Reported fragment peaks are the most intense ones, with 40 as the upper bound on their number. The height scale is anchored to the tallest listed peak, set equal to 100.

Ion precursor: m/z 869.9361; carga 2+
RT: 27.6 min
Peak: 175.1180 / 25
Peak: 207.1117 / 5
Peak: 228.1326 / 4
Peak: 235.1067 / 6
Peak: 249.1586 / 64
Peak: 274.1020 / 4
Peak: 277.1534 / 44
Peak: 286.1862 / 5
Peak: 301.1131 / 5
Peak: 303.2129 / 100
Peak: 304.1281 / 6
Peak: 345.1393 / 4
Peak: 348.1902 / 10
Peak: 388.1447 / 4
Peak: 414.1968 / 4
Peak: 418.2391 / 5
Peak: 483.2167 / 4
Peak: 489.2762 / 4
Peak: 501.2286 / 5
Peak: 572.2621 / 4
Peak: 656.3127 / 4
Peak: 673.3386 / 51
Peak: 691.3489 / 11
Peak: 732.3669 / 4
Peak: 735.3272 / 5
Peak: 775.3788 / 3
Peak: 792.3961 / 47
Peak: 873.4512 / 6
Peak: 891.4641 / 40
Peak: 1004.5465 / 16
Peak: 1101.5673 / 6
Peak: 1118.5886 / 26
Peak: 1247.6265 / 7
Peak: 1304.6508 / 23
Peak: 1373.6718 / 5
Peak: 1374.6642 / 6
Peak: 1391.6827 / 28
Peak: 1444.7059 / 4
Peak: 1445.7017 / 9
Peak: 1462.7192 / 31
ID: IYASGENLVTW(ox)ADKR
Reliability: probable, 90%
Next best: -
Mods: oxidation on W11
Molecular formula: C77H119N21O25
Calculated monoisotopic mass: 1737.8686 Da
From protein: SusC-like TonB-dependent receptor (Fjoh_4814, A5FAF5)
Residues: 1049-1063
Taxon: Flavobacterium johnsoniae
Observed mass: 1737.858 Da
Peak annotations:
| m/z | ion |
|---|---|
| 175.1180 | y1 |
| 303.2129 | y2 |
| 418.2391 | y3 |
| 489.2762 | y4 |
| 691.3489 | y5 |
| 792.3961 | y6 |
| 891.4641 | y7 |
| 1004.5465 | y8 |
| 1118.5886 | y9 |
| 1247.6265 | y10 |
| 1304.6508 | y11 |
| 1391.6827 | y12 |
| 1462.7192 | y13 |
| 277.1534 | b2 |
| 348.1902 | b3 |
| 735.3272 | b7 |
| 286.1862 | y2-NH3 |
| 673.3386 | y5-H2O |
| 873.4512 | y7-H2O |
| 1101.5673 | y9-NH3 |
| 1373.6718 | y12-H2O |
| 1374.6642 | y12-NH3 |
| 1444.7059 | y13-H2O |
| 1445.7017 | y13-NH3 |
| 249.1586 | a2 |
| 207.1117 | YA-CO internal |
| 228.1326 | NL internal |
| 235.1067 | YA internal |
| 274.1020 | SGE internal |
| 301.1131 | GEN internal |
| 304.1281 | TW(ox) internal |
| 345.1393 | ASGE internal |
| 388.1447 | SGEN internal |
| 414.1968 | GENL internal |

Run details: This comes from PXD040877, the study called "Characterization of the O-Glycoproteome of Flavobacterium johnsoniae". The biological source of the sample is Flavobacterium johnsoniae UW101. Recorded for this sample: strain: UW101; material: soluble fraction; extract: SDS-PAGE gel bands, trypsin digest. Digestion enzyme: trypsin. Measured on Orbitrap Fusion Lumos.